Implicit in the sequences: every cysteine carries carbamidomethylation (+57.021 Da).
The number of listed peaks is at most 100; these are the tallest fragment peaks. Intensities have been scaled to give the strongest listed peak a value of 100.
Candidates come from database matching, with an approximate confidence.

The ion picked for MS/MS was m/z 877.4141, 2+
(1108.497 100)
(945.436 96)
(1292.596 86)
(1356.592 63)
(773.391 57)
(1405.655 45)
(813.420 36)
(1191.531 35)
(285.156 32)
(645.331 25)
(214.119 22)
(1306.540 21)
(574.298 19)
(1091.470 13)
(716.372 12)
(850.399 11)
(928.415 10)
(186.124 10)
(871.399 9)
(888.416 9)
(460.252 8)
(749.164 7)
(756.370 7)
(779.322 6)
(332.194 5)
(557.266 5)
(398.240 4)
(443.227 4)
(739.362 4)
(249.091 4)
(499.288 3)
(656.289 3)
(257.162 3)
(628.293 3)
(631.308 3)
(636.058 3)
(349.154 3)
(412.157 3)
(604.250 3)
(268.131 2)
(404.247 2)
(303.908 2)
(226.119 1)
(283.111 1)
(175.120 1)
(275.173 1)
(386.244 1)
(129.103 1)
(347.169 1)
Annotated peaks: {"275.17": "y2 +QK", "332.19": "y3 +G", "460.25": "y4 +Q", "574.30": "y5 +N", "645.33": "y6 +A", "716.37": "y7 +A", "773.39": "y8 +G", "888.42": "y9 +D", "945.44": "y10 +G", "1108.50": "y11 +Y", "1356.59": "y13 +TM[+15.9949]", "214.12": "b2 +NV", "285.16": "b3 +A", "398.24": "b4 +I", "499.29": "b5 +T", "129.10": "y1-H2O", "443.23": "y4-NH3", "557.27": "y5-NH3", "756.37": "y8-NH3", "871.40": "y9-NH3", "928.42": "y10-NH3", "1292.60": "y13-CH4SO", "268.13": "b3-NH3", "1091.47": "b11-H2O", "186.12": "a2", "257.16": "a3", "249.09": "internal-TM[+15.9949]", "412.16": "internal-TM[+15.9949]Y"}
Candidate: NVAITM[+15.9949]YGDGAANQGQK
Confidence in the match: confident, 99%
PTMs: oxidation on M6 | Elemental formula: C72H116N22O27S | Theoretical neutral mass: 1752.8101 Da | Matched intensity: 76% | Cleavages seen: 14 of 16

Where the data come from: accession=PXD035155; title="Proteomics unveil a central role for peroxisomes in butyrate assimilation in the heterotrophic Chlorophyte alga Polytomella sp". In terms of species, the sample is from Polytomella sp. SAG 198.80. The sample: strain: SAG 198.80; material: cells; medium: HBP medium with butyrate (1 gC/L); time: exponential growth phase. Digestion was done with trypsin. These spectra were measured on Q Exactive HF.